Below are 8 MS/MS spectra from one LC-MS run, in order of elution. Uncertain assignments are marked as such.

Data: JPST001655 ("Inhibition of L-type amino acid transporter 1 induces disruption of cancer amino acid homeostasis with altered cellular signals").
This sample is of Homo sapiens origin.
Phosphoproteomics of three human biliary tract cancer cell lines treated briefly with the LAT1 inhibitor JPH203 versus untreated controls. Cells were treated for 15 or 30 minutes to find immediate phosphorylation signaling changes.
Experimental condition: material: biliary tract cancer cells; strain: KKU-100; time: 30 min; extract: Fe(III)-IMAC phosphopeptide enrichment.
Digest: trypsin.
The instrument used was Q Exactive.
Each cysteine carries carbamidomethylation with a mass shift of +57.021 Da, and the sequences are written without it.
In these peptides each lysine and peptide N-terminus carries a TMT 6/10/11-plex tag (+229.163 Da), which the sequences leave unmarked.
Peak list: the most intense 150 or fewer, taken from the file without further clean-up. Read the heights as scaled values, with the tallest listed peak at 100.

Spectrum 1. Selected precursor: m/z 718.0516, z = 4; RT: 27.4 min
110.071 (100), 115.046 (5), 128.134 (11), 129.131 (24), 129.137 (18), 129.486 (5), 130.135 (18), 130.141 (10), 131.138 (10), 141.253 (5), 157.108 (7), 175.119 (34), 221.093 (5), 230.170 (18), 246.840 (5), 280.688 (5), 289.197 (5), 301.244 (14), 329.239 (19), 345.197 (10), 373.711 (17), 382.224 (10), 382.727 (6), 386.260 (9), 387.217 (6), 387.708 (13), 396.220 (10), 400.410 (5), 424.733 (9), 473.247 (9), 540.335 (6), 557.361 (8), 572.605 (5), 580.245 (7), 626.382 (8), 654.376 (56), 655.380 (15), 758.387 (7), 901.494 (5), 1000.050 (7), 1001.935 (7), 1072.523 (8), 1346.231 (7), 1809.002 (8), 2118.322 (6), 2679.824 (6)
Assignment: VGPGNHGTEGSGGERHS(+79.97)DTDS(+79.97)DRR, long shot, 15%; alternatively VGPGNHGTEGS(+79.97)GGERHSDTDS(+79.97)DRR, long shot, 10%; alternatively VGPGNHGT(+79.97)EGSGGERHSDTDS(+79.97)DRR, long shot, 10%; alternatively VGPGNHGTEGSGGERHSDT(+79.97)DS(+79.97)DRR, long shot, 10%; alternatively another sequence or form, toss-up, 55%
These differ only in where the modification sits.
Marked peaks (top candidate): 175.119: y1; 329.239: b1; 386.260: b2; 540.335: b4; 654.376: b5; 396.220: b6++; 424.733: b7++; 157.108: y1-H2O; 387.217: b6-H2O++; 387.708: b6-NH3++; 301.244: a1; 626.382: a5; 110.071: immonium H; 230.170: tag ion; 128.134: reporter; 129.131: reporter; 129.137: reporter; 130.135: reporter; 130.141: reporter; 131.138: reporter; 655.380: b5 isotope

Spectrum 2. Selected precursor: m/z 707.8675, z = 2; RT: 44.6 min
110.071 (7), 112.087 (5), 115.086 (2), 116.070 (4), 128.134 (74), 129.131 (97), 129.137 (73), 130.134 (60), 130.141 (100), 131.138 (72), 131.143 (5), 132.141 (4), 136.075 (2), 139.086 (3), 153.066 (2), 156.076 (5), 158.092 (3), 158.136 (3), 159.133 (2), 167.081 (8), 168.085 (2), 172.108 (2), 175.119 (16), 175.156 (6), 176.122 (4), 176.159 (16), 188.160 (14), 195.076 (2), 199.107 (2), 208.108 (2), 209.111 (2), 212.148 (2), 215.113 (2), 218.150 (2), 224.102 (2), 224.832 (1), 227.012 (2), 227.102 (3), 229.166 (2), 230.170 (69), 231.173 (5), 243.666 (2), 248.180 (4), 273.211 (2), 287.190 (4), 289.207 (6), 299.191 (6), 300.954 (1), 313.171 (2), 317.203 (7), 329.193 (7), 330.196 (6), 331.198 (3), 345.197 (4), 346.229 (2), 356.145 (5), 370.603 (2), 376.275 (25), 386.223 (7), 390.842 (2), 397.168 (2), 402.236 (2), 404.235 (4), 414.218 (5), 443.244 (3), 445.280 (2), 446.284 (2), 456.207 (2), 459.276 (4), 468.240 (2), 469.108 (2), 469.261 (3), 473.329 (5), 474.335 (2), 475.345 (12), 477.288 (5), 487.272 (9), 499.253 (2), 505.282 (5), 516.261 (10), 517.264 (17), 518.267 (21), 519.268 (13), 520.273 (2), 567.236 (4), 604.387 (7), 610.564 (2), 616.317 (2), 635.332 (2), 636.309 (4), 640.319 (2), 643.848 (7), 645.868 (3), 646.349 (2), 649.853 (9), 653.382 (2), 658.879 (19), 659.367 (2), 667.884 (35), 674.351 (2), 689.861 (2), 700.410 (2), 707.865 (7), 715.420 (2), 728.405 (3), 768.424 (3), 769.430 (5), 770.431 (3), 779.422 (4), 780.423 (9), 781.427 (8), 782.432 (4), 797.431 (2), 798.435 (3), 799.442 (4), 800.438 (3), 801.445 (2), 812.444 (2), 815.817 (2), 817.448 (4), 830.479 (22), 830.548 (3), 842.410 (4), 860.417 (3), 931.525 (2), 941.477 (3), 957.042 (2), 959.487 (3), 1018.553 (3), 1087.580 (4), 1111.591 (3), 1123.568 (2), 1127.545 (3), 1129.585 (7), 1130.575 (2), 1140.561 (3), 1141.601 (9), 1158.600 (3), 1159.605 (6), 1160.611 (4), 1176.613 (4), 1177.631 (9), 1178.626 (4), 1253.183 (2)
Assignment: S(+79.97)STPEEVK, likely, 65%; alternatively SST(+79.97)PEEVK, long shot, 25%; alternatively SS(+79.97)TPEEVK, long shot, 10%
These differ only in where the modification sits.
Source protein: Cofilin-1 (CFL1, P23528) | Residues: 23-30
Marked peaks (top candidate): 376.275: y1; 475.345: y2; 604.387: y3; 830.479: y5; 931.525: y6; 1018.553: y7; 397.168: b1; 715.420: y4-H2O; 386.223: b2-H3PO4; 487.272: b3-H3PO4; 567.236: b3-H2O; 842.410: b6-H3PO4; 941.477: b7-H3PO4; 456.207: a2; 658.879: precursor-H3PO4++; 707.865: precursor++; 230.170: tag ion; 128.134: reporter; 129.131: reporter; 129.137: reporter; 130.134: reporter; 130.141: reporter; 131.138: reporter; 131.143: reporter; 132.141: reporter isotope; 231.173: tag ion isotope

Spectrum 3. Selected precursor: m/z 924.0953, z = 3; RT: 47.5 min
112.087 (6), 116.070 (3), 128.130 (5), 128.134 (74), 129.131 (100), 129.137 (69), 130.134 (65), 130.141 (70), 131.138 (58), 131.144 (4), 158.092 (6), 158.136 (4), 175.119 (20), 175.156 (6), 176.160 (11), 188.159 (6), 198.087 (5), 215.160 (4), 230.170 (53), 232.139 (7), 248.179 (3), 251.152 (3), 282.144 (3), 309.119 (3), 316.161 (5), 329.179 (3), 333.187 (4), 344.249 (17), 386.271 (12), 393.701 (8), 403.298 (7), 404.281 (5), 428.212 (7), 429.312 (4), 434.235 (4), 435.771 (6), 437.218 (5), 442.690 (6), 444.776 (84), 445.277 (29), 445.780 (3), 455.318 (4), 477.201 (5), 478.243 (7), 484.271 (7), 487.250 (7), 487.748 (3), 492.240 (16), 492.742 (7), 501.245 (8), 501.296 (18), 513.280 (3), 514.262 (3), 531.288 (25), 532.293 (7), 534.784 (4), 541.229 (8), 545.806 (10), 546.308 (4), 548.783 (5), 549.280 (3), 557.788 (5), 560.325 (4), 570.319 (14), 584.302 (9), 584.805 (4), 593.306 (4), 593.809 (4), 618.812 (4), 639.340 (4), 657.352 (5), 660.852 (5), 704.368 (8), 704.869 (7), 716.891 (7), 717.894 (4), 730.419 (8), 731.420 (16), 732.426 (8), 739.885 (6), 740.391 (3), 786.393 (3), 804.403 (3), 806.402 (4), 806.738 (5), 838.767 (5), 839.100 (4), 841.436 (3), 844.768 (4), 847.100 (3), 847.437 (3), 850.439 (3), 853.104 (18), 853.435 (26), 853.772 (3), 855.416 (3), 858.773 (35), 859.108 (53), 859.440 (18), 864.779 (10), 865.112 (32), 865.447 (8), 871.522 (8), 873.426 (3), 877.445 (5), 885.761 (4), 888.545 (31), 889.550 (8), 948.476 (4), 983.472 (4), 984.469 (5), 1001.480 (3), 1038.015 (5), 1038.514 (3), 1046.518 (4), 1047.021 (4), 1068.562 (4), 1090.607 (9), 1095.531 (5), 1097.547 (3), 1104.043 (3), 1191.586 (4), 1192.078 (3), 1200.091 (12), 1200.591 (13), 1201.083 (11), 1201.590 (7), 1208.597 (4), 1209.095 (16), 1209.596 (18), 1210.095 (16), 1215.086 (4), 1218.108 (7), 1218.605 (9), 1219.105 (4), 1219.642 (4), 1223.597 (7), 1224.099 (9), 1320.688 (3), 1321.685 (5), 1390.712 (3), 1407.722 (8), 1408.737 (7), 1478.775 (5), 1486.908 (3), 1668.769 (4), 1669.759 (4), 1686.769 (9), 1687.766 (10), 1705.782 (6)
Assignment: RDS(+79.97)SES(+79.97)QLASTESDKPTTGR, toss-up, 40%; alternatively RDSS(+79.97)ES(+79.97)QLASTESDKPTTGR, long shot, 25%; alternatively RDS(+79.97)SESQLAS(+79.97)TESDKPTTGR, long shot, 20%; alternatively RDSS(+79.97)ESQLAS(+79.97)TESDKPTTGR, long shot, 15%
These differ only in where the modification sits.
Source protein: Protein ARK2N (ARK2N, Q96B23) | Residues: 64-83
Marked peaks (top candidate): 175.119: y1; 232.139: y2; 333.187: y3; 434.235: y4; 531.288: y5; 888.545: y6; 444.776: y6++; 1090.607: y8; 545.806: y8++; 1219.642: y9; 1320.688: y10; 660.852: y10++; 1407.722: y11; 704.368: y11++; 1478.775: y12; 739.885: y12++; 386.271: b1; 501.296: b2; 251.152: b2++; 442.690: b5++; 158.092: y1-NH3; 316.161: y3-NH3; 513.280: y5-H2O; 514.262: y5-NH3; 871.522: y6-NH3; 435.771: y6-H2O++; 1390.712: y11-NH3; 484.271: b2-NH3; 570.319: b3-H3PO4; 657.352: b4-H3PO4; 329.179: b4-H3PO4++; 786.393: b5-H3PO4; 393.701: b5-H3PO4++; 477.201: b6-H3PO4++; 541.229: b7-H3PO4++; 455.318: KP internal; 560.325: SDK internal; 112.087: immonium R-NH3; 230.170: tag ion; 128.130: reporter; 128.134: reporter; 129.131: reporter; 129.137: reporter; 130.134: reporter; 130.141: reporter; 131.138: reporter; 131.144: reporter; 445.277: y6++ isotope; 445.780: y6++ 2nd isotope; 532.293: y5 isotope; 546.308: y8++ isotope; 704.869: y11++ isotope; 740.391: y12++ isotope; 889.550: y6 isotope; 1321.685: y10 isotope; 1408.737: y11 isotope

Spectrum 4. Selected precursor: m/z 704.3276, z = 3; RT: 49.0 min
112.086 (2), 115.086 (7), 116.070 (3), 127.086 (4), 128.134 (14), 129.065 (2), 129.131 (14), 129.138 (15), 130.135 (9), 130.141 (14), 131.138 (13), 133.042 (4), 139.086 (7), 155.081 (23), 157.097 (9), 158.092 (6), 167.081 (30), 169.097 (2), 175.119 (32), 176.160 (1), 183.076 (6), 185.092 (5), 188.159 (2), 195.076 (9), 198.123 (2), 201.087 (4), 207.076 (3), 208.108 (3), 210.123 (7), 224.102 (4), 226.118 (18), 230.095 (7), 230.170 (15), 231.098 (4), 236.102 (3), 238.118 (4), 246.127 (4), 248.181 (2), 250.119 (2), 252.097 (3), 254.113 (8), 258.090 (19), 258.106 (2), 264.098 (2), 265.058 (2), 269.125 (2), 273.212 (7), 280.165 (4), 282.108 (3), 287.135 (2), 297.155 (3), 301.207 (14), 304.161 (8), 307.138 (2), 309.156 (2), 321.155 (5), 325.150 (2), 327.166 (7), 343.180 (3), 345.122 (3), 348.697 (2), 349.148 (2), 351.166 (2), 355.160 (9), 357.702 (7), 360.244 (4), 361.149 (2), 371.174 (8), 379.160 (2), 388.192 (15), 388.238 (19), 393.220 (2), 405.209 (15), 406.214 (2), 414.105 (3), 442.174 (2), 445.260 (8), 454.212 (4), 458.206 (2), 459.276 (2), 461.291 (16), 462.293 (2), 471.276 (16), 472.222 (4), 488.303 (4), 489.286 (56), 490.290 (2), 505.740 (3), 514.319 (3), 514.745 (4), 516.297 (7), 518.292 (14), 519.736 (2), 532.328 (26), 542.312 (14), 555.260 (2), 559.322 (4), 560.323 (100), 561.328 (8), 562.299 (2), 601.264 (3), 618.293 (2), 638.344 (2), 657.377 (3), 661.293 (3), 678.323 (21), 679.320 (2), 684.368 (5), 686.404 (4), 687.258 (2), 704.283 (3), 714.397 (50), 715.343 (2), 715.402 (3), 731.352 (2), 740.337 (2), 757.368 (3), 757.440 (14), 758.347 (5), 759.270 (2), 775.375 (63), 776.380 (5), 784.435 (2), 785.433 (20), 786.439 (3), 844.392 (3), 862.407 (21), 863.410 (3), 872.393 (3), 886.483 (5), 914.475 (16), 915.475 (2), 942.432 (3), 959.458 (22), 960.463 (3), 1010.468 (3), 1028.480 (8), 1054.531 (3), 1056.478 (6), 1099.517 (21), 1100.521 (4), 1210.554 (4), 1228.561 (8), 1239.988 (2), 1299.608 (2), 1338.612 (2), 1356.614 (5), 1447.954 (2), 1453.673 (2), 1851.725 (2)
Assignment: ASTAPGAEAS(+79.97)PSPCITER, near certain, 99%
Modified residues: phosphorylation on S10 | Chemical formula: C81[13C]4H141N23[15N]O34PS | Precursor mass error: +0.2 ppm | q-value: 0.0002 | Source protein: ADP-ribosylation factor-like protein 6-interacting protein 4 (ARL6IP4, Q66PJ3) | Residues: 46-63
Marked peaks: 175.119: y1; 304.161: y2; 405.209: y3; 518.292: y4; 678.323: y5; 775.375: y6; 388.192: y6++; 862.407: y7; 959.458: y8; 301.207: b1; 388.238: b2; 489.286: b3; 560.323: b4; 657.377: b5; 714.397: b6; 785.433: b7; 914.475: b8; 158.092: y1-NH3; 287.135: y2-NH3; 661.293: y5-NH3; 757.368: y6-H2O; 758.347: y6-NH3; 844.392: y7-H2O; 942.432: y8-NH3; 1028.480: y9-H3PO4; 514.745: y9-H3PO4++; 1099.517: y10-H3PO4; 1228.561: y11-H3PO4; 1299.608: y12-H3PO4; 1356.614: y13-H3PO4; 1453.673: y14-H3PO4; 471.276: b3-H2O; 542.312: b4-H2O; 1054.531: b10-H3PO4; 273.212: a1; 360.244: a2; 461.291: a3; 532.328: a4; 686.404: a6; 757.440: a7; 886.483: a8; 127.086: PG-CO internal; 129.065: GA internal; 155.081: PG internal; 157.097: PS-CO internal; 167.081: PS-H2O internal; 169.097: AP internal; 183.076: AE-H2O internal; 185.092: PS internal; 201.087: AE internal; 226.118: APG internal; 230.095: PC-CO internal; 231.098: TE internal; 258.090: PC internal; 258.106: GAE internal; 265.058: S(+79.97)P internal; 297.155: APGA internal; 327.166: TAPG internal; 345.122: SPC internal; 355.160: PGAE internal; 371.174: PCI internal; 442.174: PSPC internal; 458.206: SPCI internal; 472.222: PCIT internal; 555.260: PSPCI internal; 601.264: PCITE internal; 112.086: immonium R-NH3; 133.042: immonium C(cam); 230.170: tag ion; 128.134: reporter; 129.131: reporter; 129.138: reporter; 130.135: reporter; 130.141: reporter; 131.138: reporter; 406.214: y3 isotope; 462.293: a3 isotope; 490.290: b3 isotope; 561.328: b4 isotope; 715.402: b6 isotope; 776.380: y6 isotope; 786.439: b7 isotope; 863.410: y7 isotope; 915.475: b8 isotope; 960.463: y8 isotope; 1100.521: y10-H3PO4 isotope

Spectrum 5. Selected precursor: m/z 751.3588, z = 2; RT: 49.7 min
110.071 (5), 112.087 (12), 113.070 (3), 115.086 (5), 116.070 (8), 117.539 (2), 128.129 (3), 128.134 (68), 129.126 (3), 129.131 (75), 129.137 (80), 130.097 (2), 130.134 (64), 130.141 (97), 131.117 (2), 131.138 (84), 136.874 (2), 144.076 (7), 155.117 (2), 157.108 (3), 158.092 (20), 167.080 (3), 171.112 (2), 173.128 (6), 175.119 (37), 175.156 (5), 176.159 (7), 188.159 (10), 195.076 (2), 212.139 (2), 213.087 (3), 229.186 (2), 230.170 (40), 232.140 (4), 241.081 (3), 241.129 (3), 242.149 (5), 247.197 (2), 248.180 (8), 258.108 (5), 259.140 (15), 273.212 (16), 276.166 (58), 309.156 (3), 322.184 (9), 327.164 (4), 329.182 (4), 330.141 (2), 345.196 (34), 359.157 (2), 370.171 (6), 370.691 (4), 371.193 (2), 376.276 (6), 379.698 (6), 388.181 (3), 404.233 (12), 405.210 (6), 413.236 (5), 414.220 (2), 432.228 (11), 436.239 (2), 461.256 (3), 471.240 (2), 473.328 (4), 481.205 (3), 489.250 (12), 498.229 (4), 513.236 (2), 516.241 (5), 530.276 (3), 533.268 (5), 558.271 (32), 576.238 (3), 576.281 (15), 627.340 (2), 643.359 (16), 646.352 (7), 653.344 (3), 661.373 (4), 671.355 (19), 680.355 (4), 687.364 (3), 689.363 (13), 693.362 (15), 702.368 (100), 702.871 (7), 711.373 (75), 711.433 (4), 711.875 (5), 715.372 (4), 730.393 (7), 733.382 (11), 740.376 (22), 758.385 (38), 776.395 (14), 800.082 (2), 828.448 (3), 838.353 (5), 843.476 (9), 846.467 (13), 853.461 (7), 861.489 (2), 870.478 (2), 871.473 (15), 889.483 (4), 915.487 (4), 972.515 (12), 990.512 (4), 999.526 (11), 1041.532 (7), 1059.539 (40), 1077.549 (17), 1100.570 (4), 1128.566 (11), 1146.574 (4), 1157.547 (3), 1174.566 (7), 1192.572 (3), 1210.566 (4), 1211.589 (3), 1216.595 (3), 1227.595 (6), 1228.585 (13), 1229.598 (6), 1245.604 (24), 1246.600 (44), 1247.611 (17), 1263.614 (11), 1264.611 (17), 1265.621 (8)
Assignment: DSGS(+79.97)ISLQETR, likely, 65%; alternatively DSGSIS(+79.97)LQETR, long shot, 35%
These differ only in where the modification sits.
Source protein: STE20-like serine/threonine-protein kinase (SLK, Q9H2G2) | Residues: 776-786
Marked peaks (top candidate): 175.119: y1; 276.166: y2; 405.210: y3; 533.268: y4; 646.352: y5; 733.382: y6; 846.467: y7; 345.196: b1; 432.228: b2; 489.250: b3; 157.108: y1-H2O; 158.092: y1-NH3; 259.140: y2-NH3; 388.181: y3-NH3; 516.241: y4-NH3; 715.372: y6-H2O; 828.448: y7-H2O; 915.487: y8-H3PO4; 498.229: y8-H2O++; 972.515: y9-H3PO4; 1059.539: y10-H3PO4; 530.276: y10-H3PO4++; 414.220: b2-H2O; 471.240: b3-H2O; 558.271: b4-H3PO4; 671.355: b5-H3PO4; 758.385: b6-H3PO4; 838.353: b6-H2O; 871.473: b7-H3PO4; 999.526: b8-H3PO4; 1128.566: b9-H3PO4; 404.233: a2; 461.256: a3; 702.368: precursor-H3PO4++; 242.149: LQ internal; 258.108: QE internal; 329.182: SLQ internal; 359.157: QET internal; 371.193: LQE internal; 481.205: S(+79.97)ISL internal; 112.087: immonium R-NH3; 230.170: tag ion; 128.129: reporter; 128.134: reporter; 129.126: reporter; 129.131: reporter; 129.137: reporter; 130.134: reporter; 130.141: reporter; 131.138: reporter; 702.871: precursor-H3PO4++ isotope

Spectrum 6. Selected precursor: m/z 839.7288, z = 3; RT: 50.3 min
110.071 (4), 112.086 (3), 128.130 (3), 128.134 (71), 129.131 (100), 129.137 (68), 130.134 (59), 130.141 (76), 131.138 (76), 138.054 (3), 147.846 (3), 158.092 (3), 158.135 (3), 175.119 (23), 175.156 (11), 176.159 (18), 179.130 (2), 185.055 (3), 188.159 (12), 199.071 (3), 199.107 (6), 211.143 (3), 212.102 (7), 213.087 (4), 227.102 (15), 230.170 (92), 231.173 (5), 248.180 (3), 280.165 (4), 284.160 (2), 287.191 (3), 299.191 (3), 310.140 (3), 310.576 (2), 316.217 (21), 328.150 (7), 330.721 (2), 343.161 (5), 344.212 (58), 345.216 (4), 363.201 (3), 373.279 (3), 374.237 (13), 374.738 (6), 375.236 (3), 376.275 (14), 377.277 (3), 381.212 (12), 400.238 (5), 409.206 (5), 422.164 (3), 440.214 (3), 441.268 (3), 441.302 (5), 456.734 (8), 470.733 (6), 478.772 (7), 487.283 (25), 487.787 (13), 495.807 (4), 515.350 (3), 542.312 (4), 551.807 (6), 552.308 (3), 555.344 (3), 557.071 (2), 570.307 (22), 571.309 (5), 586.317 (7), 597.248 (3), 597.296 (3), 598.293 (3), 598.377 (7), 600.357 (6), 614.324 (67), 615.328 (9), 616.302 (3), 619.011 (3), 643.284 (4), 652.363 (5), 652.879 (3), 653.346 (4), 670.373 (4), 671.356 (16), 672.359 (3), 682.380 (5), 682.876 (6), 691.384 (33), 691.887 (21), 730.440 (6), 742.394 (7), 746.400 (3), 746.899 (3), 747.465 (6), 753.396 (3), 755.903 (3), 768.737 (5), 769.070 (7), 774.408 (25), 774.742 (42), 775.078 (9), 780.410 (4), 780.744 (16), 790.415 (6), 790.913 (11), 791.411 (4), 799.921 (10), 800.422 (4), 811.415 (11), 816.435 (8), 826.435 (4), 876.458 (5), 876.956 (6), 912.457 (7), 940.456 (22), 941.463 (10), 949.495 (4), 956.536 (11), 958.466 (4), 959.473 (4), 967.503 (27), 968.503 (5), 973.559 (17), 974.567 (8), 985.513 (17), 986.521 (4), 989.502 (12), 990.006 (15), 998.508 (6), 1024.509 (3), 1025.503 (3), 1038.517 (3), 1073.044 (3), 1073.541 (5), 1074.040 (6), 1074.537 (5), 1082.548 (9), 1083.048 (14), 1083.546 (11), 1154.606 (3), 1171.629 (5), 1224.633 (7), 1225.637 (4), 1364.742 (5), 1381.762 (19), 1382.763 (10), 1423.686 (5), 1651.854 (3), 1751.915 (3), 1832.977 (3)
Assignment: NPETAS(+79.97)EPLS(+79.97)EPESQRK, near certain, 99%
Modified residues: phosphorylation on S6 and phosphorylation on S10 | Chemical formula: C94[13C]8H169N25[15N]2O42P2 | Precursor mass error: +1.7 ppm | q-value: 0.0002 | Source protein: Mitoguardin 2 (MIGA2, Q7L4E1) | Residues: 215-231
Marked peaks: 376.275: y1; 330.721: y3++; 747.465: y4; 374.237: y4++; 973.559: y6; 487.283: y6++; 551.807: y7++; 344.212: b1; 441.268: b2; 570.307: b3; 671.356: b4; 742.394: b5; 515.350: y2-NH3; 730.440: y4-NH3; 956.536: y6-NH3; 478.772: y6-NH3++; 1171.629: y8-H3PO4; 586.317: y8-H3PO4++; 1381.762: y10-H3PO4; 691.384: y10-H3PO4++; 755.903: y11-H3PO4++; 653.346: b4-H2O; 811.415: b6-H3PO4; 940.456: b7-H3PO4; 316.217: a1; 542.312: a3; 310.140: PET-H2O internal; 328.150: PET internal; 598.293: PESQR internal; 112.086: immonium R-NH3; 230.170: tag ion; 128.130: reporter; 128.134: reporter; 129.131: reporter; 129.137: reporter; 130.134: reporter; 130.141: reporter; 131.138: reporter; 231.173: tag ion isotope; 345.216: b1 isotope; 374.738: y4++ isotope; 377.277: y1 isotope; 487.787: y6++ isotope; 552.308: y7++ isotope; 571.309: b3 isotope; 672.359: b4 isotope; 691.887: y10-H3PO4++ isotope; 941.463: b7-H3PO4 isotope; 974.567: y6 isotope; 1382.763: y10-H3PO4 isotope

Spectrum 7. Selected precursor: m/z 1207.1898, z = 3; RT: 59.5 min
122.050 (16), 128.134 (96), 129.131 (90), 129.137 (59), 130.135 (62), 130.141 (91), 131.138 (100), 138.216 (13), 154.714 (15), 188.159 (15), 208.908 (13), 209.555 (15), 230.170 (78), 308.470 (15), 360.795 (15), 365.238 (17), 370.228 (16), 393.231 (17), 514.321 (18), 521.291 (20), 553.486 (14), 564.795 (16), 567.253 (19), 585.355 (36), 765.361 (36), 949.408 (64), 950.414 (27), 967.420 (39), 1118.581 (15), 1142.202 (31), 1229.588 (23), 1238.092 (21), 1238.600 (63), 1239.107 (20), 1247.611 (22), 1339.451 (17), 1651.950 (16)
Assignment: YQEDSDPERS(+79.97)DY(+79.97)EEQQLQKEEEAR, toss-up, 50%; alternatively YQEDS(+79.97)DPERS(+79.97)DYEEQQLQKEEEAR, long shot, 10%; alternatively another sequence or form, toss-up, 40%
These differ only in where the modification sits.
Marked peaks (top candidate): 393.231: b1; 521.291: b2; 765.361: b4; 967.420: b6; 949.408: b6-H2O; 365.238: a1; 230.170: tag ion; 128.134: reporter; 129.131: reporter; 129.137: reporter; 130.135: reporter; 130.141: reporter; 131.138: reporter; 950.414: b6-H2O isotope

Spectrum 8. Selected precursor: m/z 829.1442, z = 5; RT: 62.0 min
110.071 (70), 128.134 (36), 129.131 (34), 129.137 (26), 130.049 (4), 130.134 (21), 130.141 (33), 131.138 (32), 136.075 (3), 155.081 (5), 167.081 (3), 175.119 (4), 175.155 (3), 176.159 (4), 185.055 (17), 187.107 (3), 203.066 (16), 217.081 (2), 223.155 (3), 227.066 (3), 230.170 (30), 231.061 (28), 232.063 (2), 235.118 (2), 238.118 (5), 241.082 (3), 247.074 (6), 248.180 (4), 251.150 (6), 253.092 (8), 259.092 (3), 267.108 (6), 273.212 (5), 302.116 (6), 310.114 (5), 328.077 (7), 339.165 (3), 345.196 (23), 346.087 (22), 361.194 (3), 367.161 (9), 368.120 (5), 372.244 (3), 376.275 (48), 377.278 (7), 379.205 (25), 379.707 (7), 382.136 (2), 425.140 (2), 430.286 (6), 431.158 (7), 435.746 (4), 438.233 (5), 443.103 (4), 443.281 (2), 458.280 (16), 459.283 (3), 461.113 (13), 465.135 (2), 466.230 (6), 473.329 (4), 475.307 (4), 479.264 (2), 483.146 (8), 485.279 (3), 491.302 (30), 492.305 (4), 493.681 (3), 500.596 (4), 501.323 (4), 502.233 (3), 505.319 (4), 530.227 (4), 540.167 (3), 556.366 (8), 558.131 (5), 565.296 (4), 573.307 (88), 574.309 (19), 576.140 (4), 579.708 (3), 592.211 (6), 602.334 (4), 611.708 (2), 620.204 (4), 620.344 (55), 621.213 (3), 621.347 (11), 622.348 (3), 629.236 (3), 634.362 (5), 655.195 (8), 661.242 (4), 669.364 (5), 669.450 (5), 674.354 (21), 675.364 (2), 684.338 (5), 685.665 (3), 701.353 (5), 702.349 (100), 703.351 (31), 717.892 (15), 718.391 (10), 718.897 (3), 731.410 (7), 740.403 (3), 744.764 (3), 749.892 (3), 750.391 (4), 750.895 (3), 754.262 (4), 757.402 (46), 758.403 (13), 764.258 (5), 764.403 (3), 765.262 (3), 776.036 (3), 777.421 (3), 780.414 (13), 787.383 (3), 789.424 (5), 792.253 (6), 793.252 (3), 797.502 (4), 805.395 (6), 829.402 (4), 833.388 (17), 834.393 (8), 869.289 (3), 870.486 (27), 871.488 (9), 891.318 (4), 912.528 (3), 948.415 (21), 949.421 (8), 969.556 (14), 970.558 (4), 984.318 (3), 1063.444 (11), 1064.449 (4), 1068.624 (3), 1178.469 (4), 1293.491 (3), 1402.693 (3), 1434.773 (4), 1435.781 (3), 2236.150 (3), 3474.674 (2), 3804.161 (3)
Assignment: DLDEMDDDDDDDDVGDHDDDHPGM(+15.99)EVVLHEDK, near certain, 99%
Modified residues: oxidation on M24 | Chemical formula: C161[13C]8H251N41[15N]2O74S2 | Precursor mass error: -0.1 ppm | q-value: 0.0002 | Source protein: 116 kDa U5 small nuclear ribonucleoprotein component (EFTUD2, Q15029) | Residues: 32-63
Marked peaks: 376.275: y1; 491.302: y2; 620.344: y3; 757.402: y4; 379.205: y4++; 870.486: y5; 435.746: y5++; 969.556: y6; 485.279: y6++; 1068.624: y7; 749.892: y11++; 345.196: b1; 458.280: b2; 573.307: b3; 702.349: b4; 833.388: b5; 948.415: b6; 1063.444: b7; 1178.469: b8; 1293.491: b9; 602.334: y3-H2O; 1434.773: y11-CH4SO; 717.892: y11-CH4SO++; 684.338: b4-H2O; 430.286: a2; 674.354: a4; 805.395: a5; 155.081: PG internal; 203.066: DD-CO internal; 223.155: LH-CO internal; 231.061: DD internal; 235.118: HP internal; 247.074: MD internal; 251.150: LH internal; 253.092: DH internal; 267.108: HE internal; 302.116: PGM(+15.99) internal; 310.114: GDH internal; 346.087: DDD internal; 368.120: DHD internal; 382.136: HED internal; 425.140: GDHD internal; 431.158: PGM(+15.99)E internal; 461.113: DDDD internal; 483.146: DHDD internal; 530.227: PGM(+15.99)EV internal; 110.071: immonium H; 230.170: tag ion; 128.134: reporter; 129.131: reporter; 129.137: reporter; 130.134: reporter; 130.141: reporter; 131.138: reporter; 232.063: DD internal isotope; 377.278: y1 isotope; 379.707: y4++ isotope; 459.283: b2 isotope; 492.305: y2 isotope; 574.309: b3 isotope; 621.347: y3 isotope; 622.348: y3 2nd isotope; 703.351: b4 isotope; 718.391: y11-CH4SO++ isotope; 718.897: y11-CH4SO++ 2nd isotope; 750.391: y11++ isotope; 750.895: y11++ 2nd isotope; 758.403: y4 isotope; 834.393: b5 isotope; 871.488: y5 isotope; 949.421: b6 isotope; 970.558: y6 isotope; 1064.449: b7 isotope; 1435.781: y11-CH4SO isotope